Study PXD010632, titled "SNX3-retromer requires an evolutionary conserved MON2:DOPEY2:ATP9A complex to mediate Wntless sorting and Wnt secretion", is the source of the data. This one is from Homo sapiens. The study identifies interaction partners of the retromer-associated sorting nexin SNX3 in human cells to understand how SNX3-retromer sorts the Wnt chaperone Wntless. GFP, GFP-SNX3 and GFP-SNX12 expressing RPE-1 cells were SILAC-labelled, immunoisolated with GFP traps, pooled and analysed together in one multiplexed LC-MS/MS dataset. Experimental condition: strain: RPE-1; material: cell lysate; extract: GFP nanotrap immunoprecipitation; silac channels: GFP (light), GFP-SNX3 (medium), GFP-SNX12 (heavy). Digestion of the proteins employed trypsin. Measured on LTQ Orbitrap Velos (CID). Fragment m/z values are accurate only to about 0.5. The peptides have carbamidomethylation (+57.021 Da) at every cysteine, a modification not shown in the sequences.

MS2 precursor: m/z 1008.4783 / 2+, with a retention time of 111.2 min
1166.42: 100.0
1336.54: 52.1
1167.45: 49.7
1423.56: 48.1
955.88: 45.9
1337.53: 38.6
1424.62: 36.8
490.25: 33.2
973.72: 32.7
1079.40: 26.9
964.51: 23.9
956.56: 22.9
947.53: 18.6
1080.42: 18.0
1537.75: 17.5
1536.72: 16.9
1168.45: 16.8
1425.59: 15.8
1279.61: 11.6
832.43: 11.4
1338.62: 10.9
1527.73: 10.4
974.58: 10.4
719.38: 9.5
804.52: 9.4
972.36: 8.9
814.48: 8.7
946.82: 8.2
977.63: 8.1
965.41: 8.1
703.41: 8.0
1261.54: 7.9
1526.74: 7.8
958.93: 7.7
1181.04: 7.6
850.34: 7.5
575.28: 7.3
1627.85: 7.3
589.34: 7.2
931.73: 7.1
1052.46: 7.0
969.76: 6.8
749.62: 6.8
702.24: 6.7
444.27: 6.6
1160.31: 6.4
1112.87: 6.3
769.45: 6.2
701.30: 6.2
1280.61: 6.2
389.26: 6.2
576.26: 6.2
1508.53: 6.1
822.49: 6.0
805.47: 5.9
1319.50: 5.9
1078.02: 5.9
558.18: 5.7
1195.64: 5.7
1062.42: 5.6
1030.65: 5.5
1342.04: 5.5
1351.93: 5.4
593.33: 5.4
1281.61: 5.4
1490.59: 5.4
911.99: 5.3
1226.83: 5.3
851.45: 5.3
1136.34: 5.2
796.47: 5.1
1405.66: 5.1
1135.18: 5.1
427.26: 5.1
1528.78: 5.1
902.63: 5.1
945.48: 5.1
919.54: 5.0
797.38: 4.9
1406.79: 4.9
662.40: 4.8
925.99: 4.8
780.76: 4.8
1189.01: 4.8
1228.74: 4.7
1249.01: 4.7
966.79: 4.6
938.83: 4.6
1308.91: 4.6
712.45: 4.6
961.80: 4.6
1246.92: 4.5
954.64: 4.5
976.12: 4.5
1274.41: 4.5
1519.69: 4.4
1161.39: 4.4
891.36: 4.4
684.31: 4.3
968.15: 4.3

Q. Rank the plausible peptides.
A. SSGTFLSGLSDCTNVTFSK(+8) [99%]

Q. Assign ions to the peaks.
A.
y(3)+: 389.26
y(4)+: 490.25
y(5)+: 589.34
y(6)+: 703.41
y(7)+: 804.52
y(8)+: 964.51
y(9)+: 1079.40
y(10)+: 1166.42
y(11)+: 1279.61
y(12)+: 1336.54
y(13)+: 1423.56
y(14)+: 1536.72
b(6)+: 593.33
b(9)+: 850.34
b(11)+: 1052.46
b(15)+: 1526.74
b(16)+: 1627.85
y(8)-NH3+: 947.53
y(9)-NH3+: 1062.42
y(11)-H2O+: 1261.54
y(12)-NH3+: 1319.50
y(13)-H2O+: 1405.66
y(14)-NH3+: 1519.69
y(18)-H2O++: 955.88
b(6)-H2O+: 575.28
b(7)-H2O+: 662.40
b(8)-H2O+: 719.38
b(9)-H2O+: 832.43
b(10)-H2O+: 919.54
y(7)+ isotope: 805.47
b(9)+ isotope: 851.45
y(8)+ isotope: 965.41
y(9)+ isotope: 1080.42
y(10)+ isotope: 1167.45
y(11)+ isotope: 1280.61
y(12)+ isotope: 1337.53
y(13)-H2O+ isotope: 1406.79
y(13)+ isotope: 1424.62
y(14)+ isotope: 1537.75

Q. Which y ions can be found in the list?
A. y3, y4, y5, y6, y7, y8, y9, y10, y11, y12, y13 and y14.